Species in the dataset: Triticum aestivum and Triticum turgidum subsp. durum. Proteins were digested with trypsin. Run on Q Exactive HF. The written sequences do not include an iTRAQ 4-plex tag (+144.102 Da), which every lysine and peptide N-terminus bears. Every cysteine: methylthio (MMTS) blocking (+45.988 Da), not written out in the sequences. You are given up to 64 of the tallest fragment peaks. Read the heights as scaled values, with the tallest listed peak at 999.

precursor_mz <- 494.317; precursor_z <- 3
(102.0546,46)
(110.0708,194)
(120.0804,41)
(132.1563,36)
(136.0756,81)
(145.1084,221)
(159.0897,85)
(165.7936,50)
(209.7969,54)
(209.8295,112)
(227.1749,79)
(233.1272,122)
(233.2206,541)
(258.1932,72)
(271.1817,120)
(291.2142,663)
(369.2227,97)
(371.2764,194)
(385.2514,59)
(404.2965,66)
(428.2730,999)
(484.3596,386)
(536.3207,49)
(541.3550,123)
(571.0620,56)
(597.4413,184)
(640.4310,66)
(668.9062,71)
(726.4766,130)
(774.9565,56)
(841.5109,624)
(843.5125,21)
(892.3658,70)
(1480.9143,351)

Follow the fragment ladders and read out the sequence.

With m/z 494.317 and charge 3+, the precursor has a neutral mass of 1479.929 Da.

With water plus a proton (19.018) as the starting point, the y ladder from the C-terminus reads:
y1 291.2142: +272.1964 = K(+144.10)
y2 428.2730: +137.0588 = H
y3 541.3550: +113.0820 = L/I
y4 640.4310: +99.0760 = V
Last y -> MH+ (whole peptide): 840.51 = a gap of unknown composition

In the b series, reading runs from the N-terminus and begins at a proton (1.007):
b1 258.1932: +257.1859 = L/I with the terminal +144.10
b2 371.2764: +113.0832 = L/I
b3 484.3596: +113.0832 = L/I
b4 597.4413: +113.0817 = L/I
b6 841.5109: +244.0696 = a gap (could be D + E, or M(+15.99) + P, in either order)

Putting the steps together: LLLL<244.0696>VLHK. This is not a full sequence. Each L may be isoleucine.

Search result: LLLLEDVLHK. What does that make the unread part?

244.0696: ED, 244.070 by calculation
Total: 1479.927 Da calculated, 1479.929 Da from the precursor.

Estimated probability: 99%
Peak assignments:
y1 291.2142
y2 428.2730
y3 541.3550
y3^2 271.1817
y4 640.4310
b1 258.1932
b2 371.2764
b3 484.3596
b4 597.4413
b6 841.5109
y5-H2O^2 369.2227
LL internal 227.1749
Imm-E 102.0546
Imm-H 110.0708
intact tag 145.1084